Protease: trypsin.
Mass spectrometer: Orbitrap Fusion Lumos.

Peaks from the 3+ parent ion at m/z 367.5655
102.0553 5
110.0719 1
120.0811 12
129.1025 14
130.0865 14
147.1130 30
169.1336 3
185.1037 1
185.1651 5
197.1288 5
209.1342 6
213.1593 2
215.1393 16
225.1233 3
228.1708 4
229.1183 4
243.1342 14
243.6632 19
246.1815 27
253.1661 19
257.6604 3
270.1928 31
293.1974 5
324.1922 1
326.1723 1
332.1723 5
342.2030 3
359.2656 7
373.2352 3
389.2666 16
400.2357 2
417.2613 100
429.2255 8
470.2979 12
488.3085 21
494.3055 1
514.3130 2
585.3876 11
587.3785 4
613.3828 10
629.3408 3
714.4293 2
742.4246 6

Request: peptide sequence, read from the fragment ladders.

A precursor at m/z 367.5655 with charge 3+ means a neutral mass of 1099.675 Da.

In the y series, reading runs from the C-terminus and begins at water plus a proton (19.018):
y1 147.1130: +128.0952 = K
y2 246.1815: +99.0685 = V
y3 359.2656: +113.0841 = L/I
y4 488.3085: +129.0429 = E
y5 587.3785: +99.0700 = V
Whole peptide (MH+) minus the last y ion: 513.30 = a gap, left open

For the b series, read from the N-terminus and start from a proton (1.007):
b2 270.1928: +269.1855 = a gap that may be L/I + R (this step gives no order)
b3 417.2613: +147.0685 = F
b4 514.3130: +97.0517 = P
b5 613.3828: +99.0698 = V
b6 742.4246: +129.0418 = E
Subtracting water and the last b ion from MH+: 340.25 = a gap, left open

Combined: [269.1855 Da]FPVELVK. These steps give only the mass of each gap. L stands for leucine or isoleucine, which have the same mass.

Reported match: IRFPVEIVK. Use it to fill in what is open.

IR accounts for the 269.1855 gap (calc. 269.185).
Total: 1099.675 Da calculated, 1099.675 Da from the precursor.

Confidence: confident
Assignments:
147.1130: y1
246.1815: y2
359.2656: y3
488.3085: y4
587.3785: y5
494.3055: y8^2
270.1928: b2
417.2613: b3
209.1342: b3^2
514.3130: b4
257.6604: b4^2
613.3828: b5
742.4246: b6
129.1025: y1-H2O
130.0865: y1-NH3
228.1708: y2-H2O
470.2979: y4-H2O
253.1661: b2-NH3
400.2357: b3-NH3
389.2666: a3
585.3876: a5
714.4293: a6
169.1336: int PV-CO
185.1651: int IV-CO
197.1288: int PV
213.1593: int IV
215.1393: int EI-CO
225.1233: int EI-H2O
229.1183: int VE
243.1342: int EI
324.1922: int VEI-H2O
326.1723: int PVE
342.2030: int VEI
102.0553: immonium E
120.0811: immonium F